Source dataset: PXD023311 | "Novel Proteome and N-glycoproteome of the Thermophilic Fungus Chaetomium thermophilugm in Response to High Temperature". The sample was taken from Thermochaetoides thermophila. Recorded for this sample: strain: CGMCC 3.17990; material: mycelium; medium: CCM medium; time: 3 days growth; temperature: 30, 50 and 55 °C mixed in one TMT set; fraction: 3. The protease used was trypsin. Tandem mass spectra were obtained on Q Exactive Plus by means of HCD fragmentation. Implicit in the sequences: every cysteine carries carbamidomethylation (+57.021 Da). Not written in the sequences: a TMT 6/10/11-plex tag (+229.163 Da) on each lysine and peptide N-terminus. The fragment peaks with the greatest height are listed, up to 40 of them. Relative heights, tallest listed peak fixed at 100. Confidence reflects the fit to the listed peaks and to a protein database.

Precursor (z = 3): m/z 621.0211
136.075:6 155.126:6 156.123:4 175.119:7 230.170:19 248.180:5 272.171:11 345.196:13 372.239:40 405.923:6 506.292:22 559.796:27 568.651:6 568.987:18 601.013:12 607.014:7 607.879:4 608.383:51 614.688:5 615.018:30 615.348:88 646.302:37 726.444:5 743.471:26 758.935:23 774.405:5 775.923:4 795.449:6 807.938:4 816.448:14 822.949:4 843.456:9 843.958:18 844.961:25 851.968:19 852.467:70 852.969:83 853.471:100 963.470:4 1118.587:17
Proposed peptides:
- DWDKDNKPR - 99%
PTMs: only the fixed ones
Molecular formula: C74[13C]12H136N19[15N]3O23
Calculated mass: 1860.0462 Da
Mass error: -2.6 ppm
Bonds covered: 5 of 8
Protein match: NADH dehydrogenase [ubiquinone] flavoprotein 1, mitochondrial (CTHT_0040970, G0SA46)
Organism: Chaetomium thermophilum
Observed mass: 1860.041 Da
Peak identities: 175.119 [y1], 230.170 [tag ion], 272.171 [y2], 345.196 [b1], 372.239 [y4^2], 405.923 [y6^3], 506.292 [y8^3], 559.796 [b5^2], 608.383 [y6^2], 615.018 [precursor-H2O^3], 615.348 [precursor-NH3^3], 646.302 [b3], 726.444 [y4-NH3], 743.471 [y4], 758.935 [y8^2], 795.449 [b7^2], 1118.587 [b5]